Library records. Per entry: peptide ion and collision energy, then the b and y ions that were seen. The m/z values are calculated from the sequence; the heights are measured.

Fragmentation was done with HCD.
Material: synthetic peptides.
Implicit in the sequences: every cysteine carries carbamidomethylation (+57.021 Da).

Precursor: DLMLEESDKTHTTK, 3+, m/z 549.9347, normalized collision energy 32
147.113 12 y1
229.118 55 b2
248.160 12 y2
349.208 11 y3
358.208 2 y6²⁺
360.159 9 b3
459.238 6 y8²⁺
486.267 6 y4
523.759 16 y9²⁺
531.245 1 b9²⁺
587.315 8 y5
588.281 42 y10²⁺
644.823 84 y11²⁺
710.343 100 y12²⁺
715.410 7 y6
830.437 5 y7
917.469 13 y8
1046.511 12 y9
1175.554 12 y10
1288.638 2 y11

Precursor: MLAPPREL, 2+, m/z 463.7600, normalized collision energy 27
132.102 3 y1
245.132 44 b2
306.179 39 y5²⁺
316.169 15 b3
341.698 5 y6²⁺
417.246 2 y3
514.298 23 y4
611.351 87 y5
682.388 100 y6
795.472 19 y7

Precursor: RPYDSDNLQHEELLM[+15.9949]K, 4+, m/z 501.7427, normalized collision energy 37
147.113 35 y1
254.161 100 b2
266.629 5 b4²⁺
294.148 28 y2
310.145 5 b5²⁺
407.232 15 y3
417.224 57 b3
458.234 14 y7²⁺
520.316 7 y4
532.251 90 b4
533.246 26 b13³⁺
578.805 5 y9²⁺
619.283 24 b5
635.827 5 y10²⁺
734.310 39 b6
778.401 13 y6
848.353 17 b7
915.460 14 y7
1043.519 3 y8

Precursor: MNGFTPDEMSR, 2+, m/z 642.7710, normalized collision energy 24
246.091 23 b2
262.151 1 y2
303.112 16 b3
319.134 5 y5²⁺
367.661 5 y6²⁺
393.191 3 y3
418.184 5 y7²⁺
450.181 5 b4
522.234 5 y4
551.228 7 b5
577.251 5 y10²⁺
637.261 2 y5
734.314 100 y6
835.361 59 y7
982.430 12 y8
1039.451 41 y9
1153.494 7 y10

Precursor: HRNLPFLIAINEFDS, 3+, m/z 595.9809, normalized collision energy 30
106.050 13 y1
221.077 25 y2
261.151 2 b4²⁺
309.677 4 b5²⁺
368.145 2 y3
383.211 11 b6²⁺
439.753 34 b7²⁺
496.295 49 b8²⁺
521.294 8 b4
531.814 100 b9²⁺
588.356 20 b10²⁺
645.378 26 b11²⁺
709.899 35 b12²⁺
765.415 6 b6
783.433 3 b13²⁺
840.946 4 b14²⁺
878.500 13 b7
991.584 10 b8
1062.621 11 b9
1175.705 5 b10

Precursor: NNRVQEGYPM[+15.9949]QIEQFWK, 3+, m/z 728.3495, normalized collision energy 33
147.113 31 y1
193.101 6 b3²⁺
333.192 19 y2
371.186 6 b6²⁺
385.194 10 b3
399.696 6 b7²⁺
480.261 16 y3
484.263 6 b4
563.273 6 y8²⁺
608.319 10 y4
611.800 40 y9²⁺
737.362 28 y5
741.364 21 b6
798.385 67 b7
850.446 20 y6
961.449 100 b8
978.504 18 y7
1125.540 10 y8
1222.593 15 y9

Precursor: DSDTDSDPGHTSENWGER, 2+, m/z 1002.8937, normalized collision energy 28
175.119 5 y1
203.066 1 b2
304.162 1 y2
318.093 5 b3
361.183 8 y3
419.141 17 b4
534.168 16 b5
547.262 5 y4
558.247 5 y9²⁺
586.758 1 y10²⁺
621.200 7 b6
635.284 100 y11²⁺
661.305 9 y5
692.797 6 y12²⁺
790.348 5 y6
793.827 8 y14²⁺
844.351 28 y15²⁺
877.380 19 y7
890.301 3 b9
901.864 7 y16²⁺
945.380 26 y17²⁺
978.428 30 y8
1027.360 15 b10
1115.486 8 y9
1128.408 7 b11
1172.508 4 y10
1269.561 91 y11
1344.482 3 b13
1384.588 3 y12
1458.525 2 b14
1471.620 3 y13
1644.604 1 b15
1830.669 1 b17

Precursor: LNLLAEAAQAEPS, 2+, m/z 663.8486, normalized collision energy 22
106.050 2 y1
203.103 100 y2
228.134 4 b2
332.145 3 y3
341.218 7 b3
454.302 4 b4
525.340 3 b5
531.241 3 y5
602.278 3 y6
654.382 8 b6
673.315 4 y7
725.419 4 b7
796.456 5 b8
802.358 2 y8
873.395 2 y9
924.515 6 b9
995.552 8 b10
1124.595 21 b11

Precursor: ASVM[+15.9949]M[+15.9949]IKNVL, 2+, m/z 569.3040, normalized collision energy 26
132.102 26 y1
159.076 9 b2
231.170 22 y2
258.145 5 b3
345.213 4 y3
397.201 15 b7²⁺
405.180 11 b4
440.735 20 y7²⁺
454.222 97 b8²⁺
473.308 30 y4
490.269 86 y8²⁺
503.757 70 b9²⁺
533.785 5 y9²⁺
552.216 12 b5
586.392 11 y5
665.300 28 b6
733.428 22 y6
793.395 34 b7
880.463 35 y7
907.438 100 b8
979.531 8 y8
1006.506 31 b9

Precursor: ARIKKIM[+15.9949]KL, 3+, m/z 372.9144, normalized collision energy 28
132.102 38 y1
228.146 38 b2
235.166 6 b4²⁺
260.197 34 y2
260.662 4 y4²⁺
299.213 72 b5²⁺
324.709 11 y5²⁺
341.230 17 b3
355.755 28 b6²⁺
388.757 9 y6²⁺
407.232 26 y3
429.273 21 b7²⁺
445.299 6 y7²⁺
469.325 100 b4
493.321 66 b8²⁺
520.316 26 y4
597.419 43 b5
648.411 11 y5
710.504 19 b6
776.506 4 y6
857.539 6 b7

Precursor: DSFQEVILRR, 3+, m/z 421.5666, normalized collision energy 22
175.119 1 y1
203.066 12 b2
279.198 2 y4²⁺
328.732 5 y5²⁺
393.253 23 y6²⁺
457.283 67 y7²⁺
530.817 100 y8²⁺
574.333 11 y9²⁺